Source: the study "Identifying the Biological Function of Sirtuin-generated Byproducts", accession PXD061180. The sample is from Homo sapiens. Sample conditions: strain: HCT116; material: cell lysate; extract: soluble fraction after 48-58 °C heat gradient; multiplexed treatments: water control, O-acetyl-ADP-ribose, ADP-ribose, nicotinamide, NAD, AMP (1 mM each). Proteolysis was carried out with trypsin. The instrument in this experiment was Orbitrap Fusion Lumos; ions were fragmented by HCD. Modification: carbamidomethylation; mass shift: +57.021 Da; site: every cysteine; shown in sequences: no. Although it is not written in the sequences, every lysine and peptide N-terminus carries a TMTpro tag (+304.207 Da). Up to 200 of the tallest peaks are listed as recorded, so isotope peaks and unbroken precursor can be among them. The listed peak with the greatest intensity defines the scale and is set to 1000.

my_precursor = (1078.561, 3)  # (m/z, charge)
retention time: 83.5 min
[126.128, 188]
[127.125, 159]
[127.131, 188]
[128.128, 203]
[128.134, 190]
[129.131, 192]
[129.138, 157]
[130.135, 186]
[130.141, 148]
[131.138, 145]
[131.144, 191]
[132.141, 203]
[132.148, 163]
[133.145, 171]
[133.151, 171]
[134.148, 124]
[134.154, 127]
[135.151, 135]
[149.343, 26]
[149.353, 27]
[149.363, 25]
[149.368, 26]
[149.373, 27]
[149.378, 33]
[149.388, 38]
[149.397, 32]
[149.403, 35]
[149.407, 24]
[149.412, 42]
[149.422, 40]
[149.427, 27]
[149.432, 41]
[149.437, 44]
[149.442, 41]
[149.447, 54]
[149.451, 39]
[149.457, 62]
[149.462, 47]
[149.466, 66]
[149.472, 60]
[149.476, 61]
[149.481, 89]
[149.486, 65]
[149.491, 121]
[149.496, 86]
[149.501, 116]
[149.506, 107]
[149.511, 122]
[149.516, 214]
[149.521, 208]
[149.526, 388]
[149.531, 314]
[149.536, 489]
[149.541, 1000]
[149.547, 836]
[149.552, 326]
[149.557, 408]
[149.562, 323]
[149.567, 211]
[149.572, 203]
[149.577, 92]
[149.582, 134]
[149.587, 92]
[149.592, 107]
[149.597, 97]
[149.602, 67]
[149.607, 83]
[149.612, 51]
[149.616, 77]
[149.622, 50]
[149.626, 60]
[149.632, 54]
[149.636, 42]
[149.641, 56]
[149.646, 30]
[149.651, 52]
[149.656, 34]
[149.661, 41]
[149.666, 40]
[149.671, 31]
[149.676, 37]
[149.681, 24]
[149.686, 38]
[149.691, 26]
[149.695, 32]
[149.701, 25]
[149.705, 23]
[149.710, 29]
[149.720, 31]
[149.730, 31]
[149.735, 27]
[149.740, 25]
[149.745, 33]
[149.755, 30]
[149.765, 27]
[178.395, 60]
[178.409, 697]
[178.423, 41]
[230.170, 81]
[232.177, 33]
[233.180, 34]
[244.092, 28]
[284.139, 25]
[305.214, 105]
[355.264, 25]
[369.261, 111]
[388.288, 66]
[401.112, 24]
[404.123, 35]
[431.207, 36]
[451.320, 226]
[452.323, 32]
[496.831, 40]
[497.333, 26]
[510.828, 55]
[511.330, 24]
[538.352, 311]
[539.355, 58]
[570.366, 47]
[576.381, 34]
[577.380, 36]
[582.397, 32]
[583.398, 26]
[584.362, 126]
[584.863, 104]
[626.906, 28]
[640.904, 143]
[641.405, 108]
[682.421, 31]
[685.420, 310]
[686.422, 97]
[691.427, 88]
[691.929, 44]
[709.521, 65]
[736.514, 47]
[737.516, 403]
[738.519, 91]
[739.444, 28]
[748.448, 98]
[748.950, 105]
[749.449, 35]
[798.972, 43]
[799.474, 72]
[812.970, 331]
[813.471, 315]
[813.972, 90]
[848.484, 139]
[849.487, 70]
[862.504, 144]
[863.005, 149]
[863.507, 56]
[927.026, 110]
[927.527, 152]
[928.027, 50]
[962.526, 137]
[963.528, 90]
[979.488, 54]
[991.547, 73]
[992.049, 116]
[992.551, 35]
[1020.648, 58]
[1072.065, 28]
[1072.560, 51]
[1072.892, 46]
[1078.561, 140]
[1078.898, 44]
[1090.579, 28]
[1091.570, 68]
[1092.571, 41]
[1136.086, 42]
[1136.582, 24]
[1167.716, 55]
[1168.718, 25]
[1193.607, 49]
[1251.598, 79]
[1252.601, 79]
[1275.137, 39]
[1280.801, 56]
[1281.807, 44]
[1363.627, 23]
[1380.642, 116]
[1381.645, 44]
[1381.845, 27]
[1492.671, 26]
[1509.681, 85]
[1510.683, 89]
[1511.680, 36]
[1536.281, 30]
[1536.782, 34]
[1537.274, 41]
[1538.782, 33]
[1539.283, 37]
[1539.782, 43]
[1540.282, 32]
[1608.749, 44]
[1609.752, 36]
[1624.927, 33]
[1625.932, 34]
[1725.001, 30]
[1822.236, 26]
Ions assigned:
451.32  y1
538.35  y2
685.42  y3
848.48  y4
962.53  y5
1091.57  y6
1251.60  y7
1380.64  y8
1509.68  y9
1608.75  y10
737.52  b1
369.26  b1++
1020.65  b3
510.83  b3++
1167.72  b4
584.36  b4++
1280.80  b5
640.90  b5++
1381.85  b6
691.43  b6++
748.45  b7++
1624.93  b8
812.97  b8++
862.50  b9++
927.03  b10++
991.55  b11++
1136.09  b13++
1363.63  y8-NH3
682.42  b6-H2O++
739.44  b7-H2O++
709.52  a1
1072.56  precursor-NH3+++
404.12  internal CEN
431.21  internal PWF
305.21  whole tag
126.13  reporter ion
127.13  reporter ion
127.13  reporter ion
128.13  reporter ion
128.13  reporter ion
129.13  reporter ion
129.14  reporter ion
130.14  reporter ion
130.14  reporter ion
131.14  reporter ion
131.14  reporter ion
132.14  reporter ion
132.15  reporter ion
133.15  reporter ion
133.15  reporter ion
134.15  reporter ion
134.15  reporter ion
135.15  reporter ion
452.32  y1 13C
511.33  b3++ 13C
539.36  y2 13C
584.86  b4++ 13C
641.41  b5++ 13C
686.42  y3 13C
691.93  b6++ 13C
738.52  b1 13C
748.95  b7++ 13C
749.45  b7++ 13C2
813.47  b8++ 13C
813.97  b8++ 13C2
849.49  y4 13C
863.01  b9++ 13C
863.51  b9++ 13C2
927.53  b10++ 13C
928.03  b10++ 13C2
963.53  y5 13C
992.05  b11++ 13C
992.55  b11++ 13C2
1072.89  precursor-NH3+++ 13C
1092.57  y6 13C
1136.58  b13++ 13C
1168.72  b4 13C
1252.60  y7 13C
1281.81  b5 13C
1381.65  y8 13C
1510.68  y9 13C
1511.68  y9 13C2
1609.75  y10 13C
1625.93  b8 13C
First choice: KPWFLTNEVEECENYFSK picked at isotope +1, 0.90
Modifications: only the fixed ones | Calculated mass: 3231.6732 Da | Species: Homo sapiens